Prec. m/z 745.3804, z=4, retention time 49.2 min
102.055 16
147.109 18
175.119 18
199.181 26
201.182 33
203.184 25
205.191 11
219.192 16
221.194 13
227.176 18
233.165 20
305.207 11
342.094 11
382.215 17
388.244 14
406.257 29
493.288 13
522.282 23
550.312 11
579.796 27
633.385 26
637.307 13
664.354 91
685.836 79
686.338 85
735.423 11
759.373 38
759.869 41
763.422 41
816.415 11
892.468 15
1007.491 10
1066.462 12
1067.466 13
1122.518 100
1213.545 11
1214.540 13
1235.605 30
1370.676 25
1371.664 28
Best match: (itraq8)-TSGNVEDDLIIFPDDC(cam)EFK(itraq8)R (secure)
PTMs: an iTRAQ 8-plex tag on the N-terminus, carbamidomethylation on C16 and an iTRAQ 8-plex tag on K19
Formula: C116[13C]14H204N32[15N]2O43S
Calculated monoisotopic mass: 2977.4953 Da
Precursor error: -0.9 ppm
Matched intensity: 71%
Backbone bonds with an ion: 15 of 19
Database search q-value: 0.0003
Species: Capra hircus
Order not shown by the fragments: C16-K19
Fragment assignments: b8 1122.518, b4 664.354, y8 2+ isotope 686.338, y8 2+ 685.836, b5 763.422, y9 2+ isotope 759.869, y9 2+ 759.373, b9 1235.605, b1 406.257, y6 2+ 579.796, internal LI-CO 199.181, y8 1370.676, y5 2+ 522.282, y1 175.119, internal LI 227.176, E immonium 102.055, b6 892.468, b2 493.288, y7 2+ 637.307, b3 550.312, a5 735.423, b7 1007.491

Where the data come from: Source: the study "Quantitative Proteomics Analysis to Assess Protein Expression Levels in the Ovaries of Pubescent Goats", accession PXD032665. The sample under study is from Capra hircus. Sample details: strain: Anhui white goat; material: ovary; itraq mix: prepubertal and pubertal ovaries. Protease used: trypsin. The experiment used Q Exactive HF as its mass spectrometer.